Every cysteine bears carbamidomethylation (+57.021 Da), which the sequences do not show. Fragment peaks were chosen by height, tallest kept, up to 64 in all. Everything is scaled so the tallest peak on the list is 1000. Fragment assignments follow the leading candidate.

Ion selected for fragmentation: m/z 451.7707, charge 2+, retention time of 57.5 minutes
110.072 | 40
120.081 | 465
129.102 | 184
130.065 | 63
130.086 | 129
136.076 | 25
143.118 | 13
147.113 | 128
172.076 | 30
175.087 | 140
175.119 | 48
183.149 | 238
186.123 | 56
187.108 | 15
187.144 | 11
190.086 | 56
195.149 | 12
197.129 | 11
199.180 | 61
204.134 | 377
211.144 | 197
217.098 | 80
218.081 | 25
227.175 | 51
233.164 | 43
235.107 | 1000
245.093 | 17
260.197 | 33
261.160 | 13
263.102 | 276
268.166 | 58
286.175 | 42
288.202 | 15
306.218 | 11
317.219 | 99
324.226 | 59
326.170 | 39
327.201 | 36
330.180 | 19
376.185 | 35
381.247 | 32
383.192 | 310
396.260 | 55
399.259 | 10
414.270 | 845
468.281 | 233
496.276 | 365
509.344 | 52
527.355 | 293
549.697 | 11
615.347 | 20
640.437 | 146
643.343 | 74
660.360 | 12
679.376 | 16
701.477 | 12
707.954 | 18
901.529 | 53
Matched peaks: 147.113 = y1, 204.134 = y2, 317.219 = y3, 414.270 = y4, 527.355 = y5, 640.437 = y6, 263.102 = b2, 376.185 = b3, 129.102 = y1-H2O, 130.086 = y1-NH3, 186.123 = y2-H2O, 187.108 = y2-NH3, 396.260 = y4-H2O, 245.093 = b2-H2O, 235.107 = a2, 183.149 = internal-LP-CO, 199.180 = internal-IL-CO, 211.144 = internal-LP, 227.175 = internal-IL, 233.164 = internal-FI-CO, 261.160 = internal-FI, 268.166 = internal-PIG, 324.226 = internal-ILP, 381.247 = internal-LPIG, 120.081 = imm(F)
Best match: DFILPIGK, good, 95%
Mods: none
Chemical formula: C44H71N9O11
Calculated mass: 901.5273 Da
Precursor mass error: -0.5 ppm
Matched intensity: 72%
Backbone bonds with an ion: 6 of 7
Neutral mass: 901.527 Da

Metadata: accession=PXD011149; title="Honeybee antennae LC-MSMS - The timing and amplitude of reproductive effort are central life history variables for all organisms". In terms of species, the sample is from Apis mellifera. Digestion protease: trypsin. Spectra from Q Exactive.